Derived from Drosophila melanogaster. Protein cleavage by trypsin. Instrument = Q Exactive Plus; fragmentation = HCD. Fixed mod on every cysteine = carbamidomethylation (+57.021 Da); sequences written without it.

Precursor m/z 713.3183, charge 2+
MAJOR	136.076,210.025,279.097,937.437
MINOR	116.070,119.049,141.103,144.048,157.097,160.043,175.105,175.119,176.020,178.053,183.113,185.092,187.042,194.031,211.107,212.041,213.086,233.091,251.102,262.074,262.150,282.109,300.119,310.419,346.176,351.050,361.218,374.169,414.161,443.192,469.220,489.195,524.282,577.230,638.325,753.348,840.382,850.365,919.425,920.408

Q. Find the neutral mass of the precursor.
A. 1424.622 Da; that is (m/z − 1.00728) times 2.

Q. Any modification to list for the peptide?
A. Affirmative: cyclisation to pyroglutamate on the N-terminus.

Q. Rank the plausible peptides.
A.
#1 (pyro)-QVYDPSDNYVSR, 99%

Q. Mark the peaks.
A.
136.076,Imm-Y
157.097,PS-CO internal
175.119,y1
183.113,a2
185.092,PS internal
211.107,b2
213.086,DP internal
251.102,YD-CO internal
262.150,y2
279.097,YD internal
282.109,DPS-H2O internal
300.119,DPS internal
346.176,a3
361.218,y3
374.169,b3
414.161,PSDN internal
469.220,y8 2+
489.195,b4
524.282,y4
638.325,y5
753.348,y6
840.382,y7
919.425,y8-H2O
920.408,y8-NH3
937.437,y8

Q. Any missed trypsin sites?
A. None.

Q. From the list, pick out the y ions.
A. y1, y2, y3, y4, y5, y6, y7 and y8.